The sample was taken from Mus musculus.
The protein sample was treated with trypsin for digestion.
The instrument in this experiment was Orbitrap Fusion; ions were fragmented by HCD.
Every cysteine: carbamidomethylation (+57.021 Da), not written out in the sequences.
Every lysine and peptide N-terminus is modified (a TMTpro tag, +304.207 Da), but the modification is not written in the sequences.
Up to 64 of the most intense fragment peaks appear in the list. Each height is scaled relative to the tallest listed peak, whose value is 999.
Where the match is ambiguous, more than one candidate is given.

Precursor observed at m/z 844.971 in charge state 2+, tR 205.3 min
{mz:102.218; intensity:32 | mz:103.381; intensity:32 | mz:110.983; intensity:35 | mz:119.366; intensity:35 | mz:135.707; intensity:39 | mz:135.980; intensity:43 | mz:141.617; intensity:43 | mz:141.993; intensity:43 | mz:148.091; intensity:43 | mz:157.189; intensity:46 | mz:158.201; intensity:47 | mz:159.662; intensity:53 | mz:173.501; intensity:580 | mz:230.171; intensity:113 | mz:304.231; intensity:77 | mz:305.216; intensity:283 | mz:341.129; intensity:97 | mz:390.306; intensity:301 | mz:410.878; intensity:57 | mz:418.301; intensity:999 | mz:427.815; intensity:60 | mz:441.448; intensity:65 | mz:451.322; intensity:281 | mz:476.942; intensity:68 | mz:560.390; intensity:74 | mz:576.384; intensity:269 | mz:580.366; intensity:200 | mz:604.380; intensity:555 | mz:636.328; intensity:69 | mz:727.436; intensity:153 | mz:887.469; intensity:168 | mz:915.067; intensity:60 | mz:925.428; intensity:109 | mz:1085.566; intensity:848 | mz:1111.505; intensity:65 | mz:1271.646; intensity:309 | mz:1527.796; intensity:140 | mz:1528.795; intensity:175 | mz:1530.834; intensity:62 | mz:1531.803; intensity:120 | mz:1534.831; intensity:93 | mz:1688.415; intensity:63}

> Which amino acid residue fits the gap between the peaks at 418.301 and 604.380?
Gap 186.079: tryptophan (W), residue mass 186.079.

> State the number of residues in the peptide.
Residues: 8.

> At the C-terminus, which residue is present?
The residue is lysine (K).

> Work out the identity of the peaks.
451.322: y1, 580.366: y2, 727.436: y3, 887.469: y4, 1085.566: y6, 1271.646: y7, 636.328: y7++, 418.301: b1, 604.380: b2, 390.306: a1, 576.384: a2, 305.216: whole tag

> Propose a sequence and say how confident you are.
LWPTCFEK
Confidence: 99%
Other candidates: none

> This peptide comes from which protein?
Aldose reductase-related protein 2 (Akr1b8, P45377), residues 79 to 86.

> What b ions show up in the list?
b1 and b2.

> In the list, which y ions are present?
y1, y2, y3, y4, y6 and y7.